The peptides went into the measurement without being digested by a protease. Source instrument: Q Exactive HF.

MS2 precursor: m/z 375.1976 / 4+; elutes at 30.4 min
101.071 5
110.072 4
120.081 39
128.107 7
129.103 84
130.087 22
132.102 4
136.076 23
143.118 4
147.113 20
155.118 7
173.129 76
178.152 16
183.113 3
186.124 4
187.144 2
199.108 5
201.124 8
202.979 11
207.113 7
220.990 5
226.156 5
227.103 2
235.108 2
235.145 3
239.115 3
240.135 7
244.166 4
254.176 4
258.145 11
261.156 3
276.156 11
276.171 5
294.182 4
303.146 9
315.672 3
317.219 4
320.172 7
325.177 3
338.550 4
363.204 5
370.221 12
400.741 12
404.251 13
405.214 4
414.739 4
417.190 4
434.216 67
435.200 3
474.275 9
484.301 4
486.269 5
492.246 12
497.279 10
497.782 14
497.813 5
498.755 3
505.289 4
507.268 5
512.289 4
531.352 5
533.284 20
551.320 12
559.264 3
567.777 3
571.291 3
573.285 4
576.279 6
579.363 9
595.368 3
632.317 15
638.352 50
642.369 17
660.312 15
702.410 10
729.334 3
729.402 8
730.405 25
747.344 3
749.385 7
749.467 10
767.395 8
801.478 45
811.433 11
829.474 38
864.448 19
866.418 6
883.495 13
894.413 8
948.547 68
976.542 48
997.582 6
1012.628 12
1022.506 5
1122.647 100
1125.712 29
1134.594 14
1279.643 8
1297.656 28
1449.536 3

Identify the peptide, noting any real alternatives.
TVYRNPESFKEK - almost certain, 99%

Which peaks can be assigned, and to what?
y1 147.11, y2 276.16, y3 404.25, y4 551.32, y5 638.35, y6 767.40, y7 864.45, y9 1134.59, y10 1297.66, b2 201.12, y1-18 129.10, y1-17 130.09, y2-18 258.15, y6-18 749.39, y10-18 1279.64, b2-18 183.11, a2 173.13, SFK internal 363.20, FKE internal 405.21, YRN internal 434.22, ESFK internal 492.25, VYRN internal 533.28, imm F 120.08, imm Y 136.08